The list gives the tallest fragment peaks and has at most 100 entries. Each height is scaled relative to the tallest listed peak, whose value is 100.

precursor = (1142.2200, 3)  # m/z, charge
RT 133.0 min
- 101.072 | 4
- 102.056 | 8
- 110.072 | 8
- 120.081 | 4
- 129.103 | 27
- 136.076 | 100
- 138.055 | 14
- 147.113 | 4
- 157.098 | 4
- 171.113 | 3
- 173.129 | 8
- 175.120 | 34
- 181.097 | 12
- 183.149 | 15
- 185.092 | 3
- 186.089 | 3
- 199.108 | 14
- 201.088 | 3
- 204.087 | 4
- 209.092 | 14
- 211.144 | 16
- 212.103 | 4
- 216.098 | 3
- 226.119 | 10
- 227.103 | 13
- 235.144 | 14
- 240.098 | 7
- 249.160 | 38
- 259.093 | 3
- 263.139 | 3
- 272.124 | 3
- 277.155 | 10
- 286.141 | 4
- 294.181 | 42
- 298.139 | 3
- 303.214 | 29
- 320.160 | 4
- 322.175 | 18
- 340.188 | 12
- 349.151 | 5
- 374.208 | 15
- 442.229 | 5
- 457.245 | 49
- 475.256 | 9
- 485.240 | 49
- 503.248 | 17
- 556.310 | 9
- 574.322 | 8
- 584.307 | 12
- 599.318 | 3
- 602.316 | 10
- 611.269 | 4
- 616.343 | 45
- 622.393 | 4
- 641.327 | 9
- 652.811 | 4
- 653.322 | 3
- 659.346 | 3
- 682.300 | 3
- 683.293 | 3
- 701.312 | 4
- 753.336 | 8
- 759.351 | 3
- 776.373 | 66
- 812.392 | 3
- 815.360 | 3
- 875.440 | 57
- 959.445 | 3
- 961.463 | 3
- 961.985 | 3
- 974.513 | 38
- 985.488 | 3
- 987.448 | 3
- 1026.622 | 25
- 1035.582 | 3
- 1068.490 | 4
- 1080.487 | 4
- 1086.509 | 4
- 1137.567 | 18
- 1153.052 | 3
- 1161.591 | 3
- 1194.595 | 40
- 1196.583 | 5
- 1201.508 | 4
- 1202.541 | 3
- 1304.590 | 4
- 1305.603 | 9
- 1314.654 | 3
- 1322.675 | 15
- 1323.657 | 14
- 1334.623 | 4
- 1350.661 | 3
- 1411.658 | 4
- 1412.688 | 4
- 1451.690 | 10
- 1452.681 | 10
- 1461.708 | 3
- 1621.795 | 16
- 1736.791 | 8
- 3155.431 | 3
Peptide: EPLYVGVDDDKANATVDGLEQGYVVC(+57.02)PSEKR at M+1 0.85 or other 0.15
Modifications: carbamidomethylation on C26; Formula: C147H231N39O53S; Explained intensity: 72%; Bond coverage: 16 of 30; Protein's organism: Homo sapiens; Order not fixed by the main ion series: E1-P2, V7-D17, G18-L19, P27-E29
Annotation: imm. Q at 101.072, a1 at 102.056, int VG-CO at 129.103, imm. Y at 136.076, int VG at 157.098, int GL at 171.113, y1 at 175.120, int PL-CO at 183.149, int PS at 185.092, int AN at 186.089, a2 at 199.108, b2-H2O at 209.092, int PL at 211.144, b2 at 227.103, int YV-CO at 235.144, int LY-CO at 249.160, int YV at 263.139, int GVD at 272.124, int LY at 277.155, int DGL at 286.141, y2 at 303.214, int YVG at 320.160, b3-H2O at 322.175, b3 at 340.188, int QGY at 349.151, int PLY at 374.208, int PSEK at 442.229, a4 at 475.256, b4-H2O at 485.240, b4 at 503.248, a5 at 574.322, b5-H2O at 584.307, y5-NH3 at 599.318, b5 at 602.316, y5 at 616.343, b6-H2O at 641.327, y11-H2O++ at 652.811, y11-NH3++ at 653.322, b6 at 659.346, y6-NH3 at 759.351, y6 at 776.373, y7 at 875.440, y8 at 974.513, y9 at 1137.567, y10 at 1194.595, y11-NH3 at 1305.603, y11 at 1322.675, y26++ at 1411.658, y12 at 1451.690, y27-NH3++ at 1452.681, y14 at 1621.795

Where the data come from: The sample was prepared from Homo sapiens. Digestion enzyme: trypsin. Method used for fragmentation: HCD.